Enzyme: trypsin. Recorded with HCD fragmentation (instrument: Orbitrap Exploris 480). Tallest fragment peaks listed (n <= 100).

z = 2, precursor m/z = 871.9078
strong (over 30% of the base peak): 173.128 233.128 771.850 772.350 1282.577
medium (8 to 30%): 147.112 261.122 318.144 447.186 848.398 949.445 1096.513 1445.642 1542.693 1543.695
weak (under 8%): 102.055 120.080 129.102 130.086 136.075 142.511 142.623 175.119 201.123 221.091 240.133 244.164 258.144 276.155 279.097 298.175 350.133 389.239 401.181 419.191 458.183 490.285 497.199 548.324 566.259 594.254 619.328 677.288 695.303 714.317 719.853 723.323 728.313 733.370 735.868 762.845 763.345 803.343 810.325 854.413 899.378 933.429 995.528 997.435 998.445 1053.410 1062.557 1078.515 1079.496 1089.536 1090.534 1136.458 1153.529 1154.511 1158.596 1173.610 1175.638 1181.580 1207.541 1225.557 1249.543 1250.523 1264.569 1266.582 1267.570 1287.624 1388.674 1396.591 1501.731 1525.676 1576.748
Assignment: SIPYGEFTDNETLEK, probability 99%
Mods: none
Elemental formula: C77H115N17O29
Mass error: -2.1 ppm
Share of listed intensity explained: 88%
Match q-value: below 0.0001
Protein: NADH-quinone oxidoreductase subunit B (nuoB, A0AB37MBY1)
Residues: 11-25
Precursor neutral mass: 1741.801 Da
Fragment annotation: {"y1": 147.11, "y2": 276.16, "y3": 389.24, "y4": 490.29, "y5": 619.33, "y6": 733.37, "y7": 848.40, "y8": 949.45, "y9": 1096.51, "y10": 1225.56, "y11": 1282.58, "y12": 1445.64, "y12²⁺": 723.32, "y13": 1542.69, "y13²⁺": 771.85, "b2": 201.12, "b3": 298.18, "y1-H2O": 129.10, "y1-NH3": 130.09, "y2-H2O": 258.14, "y9-NH3": 1079.50, "y10-H2O": 1207.54, "y11-H2O": 1264.57, "y12-H2O²⁺": 714.32, "y13-NH3": 1525.68, "y13-H2O²⁺": 762.85, "a2": 173.13, "int YG": 221.09, "int PY-CO": 233.13, "int PY": 261.12, "int PYG": 318.14, "int YGE": 350.13, "int PYGE": 447.19, "int YGEF": 497.20, "int PYGEF": 594.25, "int PYGEFT": 695.30, "Imm-E": 102.06, "Imm-F": 120.08, "Imm-Y": 136.08, "y13-H2O²⁺ iso1": 763.35, "y13²⁺ iso1": 772.35, "y13 iso1": 1543.70}